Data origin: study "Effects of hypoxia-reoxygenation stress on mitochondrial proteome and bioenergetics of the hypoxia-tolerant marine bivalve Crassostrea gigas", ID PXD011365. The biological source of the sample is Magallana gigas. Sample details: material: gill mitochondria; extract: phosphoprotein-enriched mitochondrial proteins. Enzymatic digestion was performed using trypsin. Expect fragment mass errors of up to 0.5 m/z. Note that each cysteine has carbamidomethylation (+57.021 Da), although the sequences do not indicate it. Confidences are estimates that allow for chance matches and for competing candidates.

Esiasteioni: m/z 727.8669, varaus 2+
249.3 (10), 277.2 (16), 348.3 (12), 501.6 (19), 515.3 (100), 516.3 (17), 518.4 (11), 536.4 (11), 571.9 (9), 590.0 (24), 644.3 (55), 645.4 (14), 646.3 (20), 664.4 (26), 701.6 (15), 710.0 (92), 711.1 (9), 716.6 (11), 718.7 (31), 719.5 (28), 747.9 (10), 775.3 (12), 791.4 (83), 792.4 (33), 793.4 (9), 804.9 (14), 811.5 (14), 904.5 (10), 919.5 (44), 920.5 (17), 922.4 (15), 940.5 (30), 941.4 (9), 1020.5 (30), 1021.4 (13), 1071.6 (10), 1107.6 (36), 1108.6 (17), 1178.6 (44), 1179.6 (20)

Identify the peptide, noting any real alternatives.
1. YLASTQFEPTAAR, probability 99%

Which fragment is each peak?
249.3: a2; 277.2: b2; 348.3: b3; 515.3: y5; 516.3: y5 13C; 518.4: b5-H2O; 536.4: b5; 590.0: y11²⁺; 644.3: y6; 645.4: y6 13C; 646.3: b6-H2O or y12²⁺; 664.4: b6; 718.7: prec-H2O²⁺; 791.4: y7; 792.4: y7 13C; 811.5: b7; 919.5: y8; 920.5: y8 13C; 922.4: b8-H2O; 940.5: b8; 941.4: b8 13C; 1020.5: y9; 1021.4: y9 13C; 1107.6: y10; 1108.6: y10 13C; 1178.6: y11; 1179.6: y11 13C

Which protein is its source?
Aminopeptidase (A0A8W8I7V6), residues 222 to 234; the same sequence is also encoded elsewhere (other genes: 1).

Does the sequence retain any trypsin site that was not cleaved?
The peptide contains none.

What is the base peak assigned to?
The peak at m/z 515.3 is y5: the last 5 residues (PTAAR), charge 1+.

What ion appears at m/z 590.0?
At m/z 590.0 the ion is y11²⁺, which denotes the last 11 residues (ASTQFEPTAAR), charge 2+.